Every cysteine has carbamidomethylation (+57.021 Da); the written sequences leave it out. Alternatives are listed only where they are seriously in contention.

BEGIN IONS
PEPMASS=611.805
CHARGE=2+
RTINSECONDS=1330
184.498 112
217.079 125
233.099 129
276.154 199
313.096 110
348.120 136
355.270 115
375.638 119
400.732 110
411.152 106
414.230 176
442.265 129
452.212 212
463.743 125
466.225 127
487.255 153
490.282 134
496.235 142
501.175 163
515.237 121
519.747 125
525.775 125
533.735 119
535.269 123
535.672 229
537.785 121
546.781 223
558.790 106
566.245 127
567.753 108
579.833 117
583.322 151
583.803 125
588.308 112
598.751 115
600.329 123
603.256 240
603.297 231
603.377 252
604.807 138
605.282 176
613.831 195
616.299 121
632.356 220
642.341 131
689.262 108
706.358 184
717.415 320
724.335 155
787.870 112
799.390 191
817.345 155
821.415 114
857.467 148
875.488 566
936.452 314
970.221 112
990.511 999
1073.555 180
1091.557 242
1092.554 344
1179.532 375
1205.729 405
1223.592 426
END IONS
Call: MTDGTNLTIEK
Certainty: secure
Calculated mass: 1221.5911 Da | Cleavages seen: 7 of 10 | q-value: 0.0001 | Protein match: Malate/L-lactate dehydrogenase family protein (BruAb2_0939, F8WJV0) | Species: Brucella abortus | Neutral mass: 1221.595 Da | Residues the ladder does not order: G4-T5, T8-I9, E10-K11
Peak annotations: 990.511 (y_9+), 875.488 (y_8+), 717.415 (y_6+), 603.377 (y_5+), 1091.557 (y_10+), 603.297 (p-NH3++), 276.154 (y_2+), 1073.555 (y_10-H2O+), 817.345 (b_8-NH3+), 487.255 (y_9-NH3++), 857.467 (y_8-H2O+), 348.120 (b_3+), 490.282 (y_4+), 233.099 (b_2+), 442.265 (NLTI internal), 400.732 (y_7-H2O++)

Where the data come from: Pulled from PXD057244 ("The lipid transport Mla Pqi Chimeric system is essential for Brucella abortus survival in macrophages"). Source species: Brucella abortus. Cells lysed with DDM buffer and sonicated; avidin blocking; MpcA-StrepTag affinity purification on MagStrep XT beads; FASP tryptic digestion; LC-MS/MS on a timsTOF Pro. Protein cleavage by trypsin. MS/MS acquired on timsTOF Pro.